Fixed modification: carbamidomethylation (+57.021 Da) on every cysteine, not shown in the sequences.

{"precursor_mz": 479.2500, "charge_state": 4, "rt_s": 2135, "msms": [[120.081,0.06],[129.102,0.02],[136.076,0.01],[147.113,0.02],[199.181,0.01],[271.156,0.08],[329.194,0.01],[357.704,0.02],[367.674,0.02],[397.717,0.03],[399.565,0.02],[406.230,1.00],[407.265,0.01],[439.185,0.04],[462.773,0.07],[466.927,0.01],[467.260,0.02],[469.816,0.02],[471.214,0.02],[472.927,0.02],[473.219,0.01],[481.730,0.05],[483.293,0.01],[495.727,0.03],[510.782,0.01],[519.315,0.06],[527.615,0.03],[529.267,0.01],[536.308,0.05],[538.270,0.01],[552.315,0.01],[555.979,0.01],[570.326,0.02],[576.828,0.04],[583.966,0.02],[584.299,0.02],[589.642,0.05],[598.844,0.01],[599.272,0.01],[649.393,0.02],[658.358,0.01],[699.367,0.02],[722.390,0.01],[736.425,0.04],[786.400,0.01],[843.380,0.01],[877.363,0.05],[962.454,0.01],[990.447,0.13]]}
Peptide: FWHQYDLLPGPQRTR, probability 0.99
Monoisotopic mass: 1912.9696 Da; Share of listed intensity explained: 77%; Cleavages seen: 10 of 14; Stretches of unproven order: P11-R15
Fragment assignments:
F immonium	120.08
Y immonium	136.08
y7(3+)	271.16
y5(2+)	329.19
y6(2+)	357.70
y7-NH3(2+)	397.72
y7(2+)	406.23
b6(2+)	439.19
y8(2+)	462.77
b3	471.21
b7(2+)	495.73
y9(2+)	519.32
y13(3+)	527.62
y10(2+)	576.83
y14(3+)	589.64
b4	599.27
y11(2+)	658.36
y12(2+)	722.39
b6	877.36
a7	962.45
b7	990.45

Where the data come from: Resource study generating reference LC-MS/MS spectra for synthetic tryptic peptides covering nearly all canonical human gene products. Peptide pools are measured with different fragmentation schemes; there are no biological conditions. Note that fragmentation was by HCD. Material: synthetic peptides.